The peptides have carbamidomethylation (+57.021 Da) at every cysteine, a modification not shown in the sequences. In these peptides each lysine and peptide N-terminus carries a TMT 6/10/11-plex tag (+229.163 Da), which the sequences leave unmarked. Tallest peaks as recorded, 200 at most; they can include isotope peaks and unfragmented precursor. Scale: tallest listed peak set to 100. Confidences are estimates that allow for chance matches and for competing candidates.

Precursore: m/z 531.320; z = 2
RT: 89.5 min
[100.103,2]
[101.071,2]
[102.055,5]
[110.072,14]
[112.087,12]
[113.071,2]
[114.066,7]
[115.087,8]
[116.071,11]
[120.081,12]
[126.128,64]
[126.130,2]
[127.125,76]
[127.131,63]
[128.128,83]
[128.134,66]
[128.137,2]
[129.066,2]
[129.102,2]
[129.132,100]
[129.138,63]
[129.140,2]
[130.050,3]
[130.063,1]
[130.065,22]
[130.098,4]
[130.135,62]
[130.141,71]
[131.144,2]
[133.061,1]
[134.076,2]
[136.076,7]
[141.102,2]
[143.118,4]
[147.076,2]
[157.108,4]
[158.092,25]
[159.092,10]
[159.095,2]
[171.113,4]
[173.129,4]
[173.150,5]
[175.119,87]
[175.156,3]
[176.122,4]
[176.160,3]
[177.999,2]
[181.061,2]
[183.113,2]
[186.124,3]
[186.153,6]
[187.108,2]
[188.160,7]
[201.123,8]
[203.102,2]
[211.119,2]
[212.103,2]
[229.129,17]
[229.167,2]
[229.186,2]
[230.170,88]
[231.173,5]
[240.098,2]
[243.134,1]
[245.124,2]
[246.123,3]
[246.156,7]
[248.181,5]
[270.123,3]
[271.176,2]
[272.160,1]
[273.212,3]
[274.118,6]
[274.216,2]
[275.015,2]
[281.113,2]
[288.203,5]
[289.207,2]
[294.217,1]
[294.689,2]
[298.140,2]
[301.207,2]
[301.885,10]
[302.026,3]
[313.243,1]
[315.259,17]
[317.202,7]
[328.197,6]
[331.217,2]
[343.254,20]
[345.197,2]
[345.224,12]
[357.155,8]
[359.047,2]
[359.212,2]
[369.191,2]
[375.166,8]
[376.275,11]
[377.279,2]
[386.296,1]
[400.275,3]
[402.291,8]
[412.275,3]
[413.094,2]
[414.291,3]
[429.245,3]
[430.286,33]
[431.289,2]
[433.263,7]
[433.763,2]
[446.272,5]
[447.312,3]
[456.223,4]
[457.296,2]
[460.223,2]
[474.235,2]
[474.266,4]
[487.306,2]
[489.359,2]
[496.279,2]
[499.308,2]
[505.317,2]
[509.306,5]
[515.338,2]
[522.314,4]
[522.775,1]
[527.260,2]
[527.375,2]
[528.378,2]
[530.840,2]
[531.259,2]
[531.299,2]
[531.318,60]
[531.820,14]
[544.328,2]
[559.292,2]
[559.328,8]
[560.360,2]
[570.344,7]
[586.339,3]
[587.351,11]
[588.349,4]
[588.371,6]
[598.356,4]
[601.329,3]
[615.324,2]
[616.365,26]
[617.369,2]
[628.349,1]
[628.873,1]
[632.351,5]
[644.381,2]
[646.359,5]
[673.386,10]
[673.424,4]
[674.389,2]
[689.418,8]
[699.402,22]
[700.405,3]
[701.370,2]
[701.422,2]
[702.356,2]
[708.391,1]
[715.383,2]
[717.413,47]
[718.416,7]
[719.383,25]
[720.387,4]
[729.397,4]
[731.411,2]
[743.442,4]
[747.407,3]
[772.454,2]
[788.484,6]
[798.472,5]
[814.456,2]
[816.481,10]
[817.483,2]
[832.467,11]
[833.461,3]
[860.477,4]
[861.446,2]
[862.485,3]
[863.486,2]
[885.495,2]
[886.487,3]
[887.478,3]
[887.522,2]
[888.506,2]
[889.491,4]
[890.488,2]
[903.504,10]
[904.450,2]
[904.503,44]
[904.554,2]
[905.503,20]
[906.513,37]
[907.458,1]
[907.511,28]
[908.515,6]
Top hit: LSWTVAR
Assignment confidence: 99%
Chemical formula: C46[13C]4H81N12[15N]O12; Bonds covered: 6 of 6; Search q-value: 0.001; Precursor neutral mass: 1060.625 Da; Stretches of unproven order: none
Explained peaks:
y1	175.119
y2	246.156
y3	345.224
y4	446.272
y5	632.351
y6	719.383
b1	343.254
b2	430.286
b3	616.365
b4	717.413
b5	816.481
b6	887.522
y1-18	157.108
y1-17	158.092
y2-17	229.129
y3-17	328.197
y4-17	429.245
y5-17	615.324
y6-18	701.370
y6-17	702.356
b2-18	412.275
b3-18	598.356
b4-18	699.402
b5-18	798.472
a1	315.259
a2	402.291
a3	588.371
a4	689.418
a5	788.484
parent-18^2	522.314
parent^2	531.318
int VA-28	143.118
int VA	171.113
int TV-28	173.129
int TV-18	183.113
int TV	201.123
int SW-28	246.123
int TVA	272.160
int SW	274.118
int SWT-18	357.155
int SWT	375.166
int SWTV	474.235
immonium R-17	112.087
immonium W	159.092
intact tag	230.170
reporter ion	126.128
reporter ion	126.130
reporter ion	127.125
reporter ion	127.131
reporter ion	128.128
reporter ion	128.134
reporter ion	128.137
reporter ion	129.132
reporter ion	129.138
reporter ion	129.140
reporter ion	130.135
reporter ion	130.141
reporter ion	131.144
y1-17 iso1	159.095
y1 iso1	176.122
intact tag iso1	231.173
b2 iso1	431.289
parent^2 iso1	531.820
b3 iso1	617.369
b4-18 iso1	700.405
b4 iso1	718.416
y6 iso1	720.387
b5 iso1	817.483

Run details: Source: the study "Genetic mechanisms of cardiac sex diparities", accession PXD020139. Source organism: Mus musculus. Experimental condition: material: heart; mixed conditions: sexes and strains or genotypes in one TMT set; fraction: 3. Enzyme: trypsin. Run on Q Exactive HF, fragmented with HCD.